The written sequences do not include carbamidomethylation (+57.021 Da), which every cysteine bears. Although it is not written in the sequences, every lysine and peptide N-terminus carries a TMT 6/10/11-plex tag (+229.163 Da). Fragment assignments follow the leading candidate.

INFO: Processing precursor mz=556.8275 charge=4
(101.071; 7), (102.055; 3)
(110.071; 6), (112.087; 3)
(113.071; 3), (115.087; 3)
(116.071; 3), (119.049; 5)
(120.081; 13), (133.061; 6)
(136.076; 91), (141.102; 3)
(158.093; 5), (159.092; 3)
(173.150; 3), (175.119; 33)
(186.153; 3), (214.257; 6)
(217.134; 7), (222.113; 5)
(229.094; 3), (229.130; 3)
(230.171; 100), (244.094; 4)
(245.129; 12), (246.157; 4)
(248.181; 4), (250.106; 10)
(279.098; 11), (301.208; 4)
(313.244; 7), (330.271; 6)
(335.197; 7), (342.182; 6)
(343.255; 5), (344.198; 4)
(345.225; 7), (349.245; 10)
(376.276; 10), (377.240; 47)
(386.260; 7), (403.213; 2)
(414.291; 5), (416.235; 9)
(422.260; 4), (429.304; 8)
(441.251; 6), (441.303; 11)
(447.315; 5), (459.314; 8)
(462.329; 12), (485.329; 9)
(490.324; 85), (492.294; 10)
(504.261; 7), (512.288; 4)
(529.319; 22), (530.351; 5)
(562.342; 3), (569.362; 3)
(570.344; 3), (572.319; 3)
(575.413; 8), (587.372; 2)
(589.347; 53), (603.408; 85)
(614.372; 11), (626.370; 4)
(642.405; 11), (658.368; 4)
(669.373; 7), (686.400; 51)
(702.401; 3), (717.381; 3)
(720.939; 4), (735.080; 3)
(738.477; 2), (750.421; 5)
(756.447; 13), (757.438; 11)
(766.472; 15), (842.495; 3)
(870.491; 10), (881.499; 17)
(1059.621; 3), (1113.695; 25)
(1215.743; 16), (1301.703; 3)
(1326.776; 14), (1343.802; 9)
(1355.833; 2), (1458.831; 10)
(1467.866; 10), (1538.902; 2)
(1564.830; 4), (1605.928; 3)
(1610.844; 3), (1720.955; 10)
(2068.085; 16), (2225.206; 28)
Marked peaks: y(1) +R = 175.119; y(2) +A = 246.157; y(3) +V = 345.225; y(4) +F = 492.294; y(5) +P = 589.347; y(6) +P = 686.400; y(7) +A = 757.438; y(9) +TK = 1215.743; y(10) +Q = 1343.802; y(11) +D = 1458.831; b(1) +F = 377.240; b(2) +L = 490.324; b(3) +L = 603.408; b(4) +Y = 766.472; b(5) +D = 881.499; b(8) +QTK = 1467.866; b(9) +A = 1538.902; y(1)-17 = 158.093; y(2)-17 = 229.130; y(5)-17 = 572.319; y(6)-17 = 669.373; y(10)-17 = 1326.776; a(1) = 349.245; a(2) = 462.329; a(3) = 575.413; a(4) = 738.477; internal-PF-28 = 217.134; internal-DQ = 244.094; internal-PF = 245.129; internal-YD = 279.098; internal-PPF = 342.182; internal-PFV = 344.198; internal-KA = 429.304; internal-PPFV = 441.251; internal-TK-18 = 441.303; internal-TK = 459.314; internal-PPFVA = 512.288; internal-TKA = 530.351; internal-QTK-18 = 569.362; internal-QTK = 587.372; internal-DQTK = 702.401; Q immonium = 101.071; R-17 immonium = 112.087; F immonium = 120.081; Y immonium = 136.076; intact tag = 230.171
Interpretation: FLLYDQTKAPPFVAR
P(correct): 99%
Formula: C101[13C]8H168N22[15N]2O25; Error: -0.6 ppm; Explained intensity: 70%; Bonds covered: 13 of 14; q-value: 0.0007; Source protein: Polymerase delta-interacting protein 2 (POLDIP2, Q9Y2S7); Protein's organism: Homo sapiens; Neutral mass: 2223.281 Da; Order not shown by the fragments: T7-K8

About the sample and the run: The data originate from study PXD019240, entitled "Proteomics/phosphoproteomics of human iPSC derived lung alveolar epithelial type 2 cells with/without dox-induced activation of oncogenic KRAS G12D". Sampled organism(s): Homo sapiens. Sample conditions: strain: iPSC line with NKX2-1 GFP and SFTPC tdTomato reporters; material: iPSC-derived alveolar epithelial type 2 cells; genotype: doxycycline-inducible KRAS G12D in AAVS1; extract: whole proteome; tmt mix: doxycycline vs vehicle. Protease: trypsin. The peptides were measured on Q Exactive HF-X. The peak lists were processed by MaxQuant, which moves fragments of known charge to their 1+ m/z.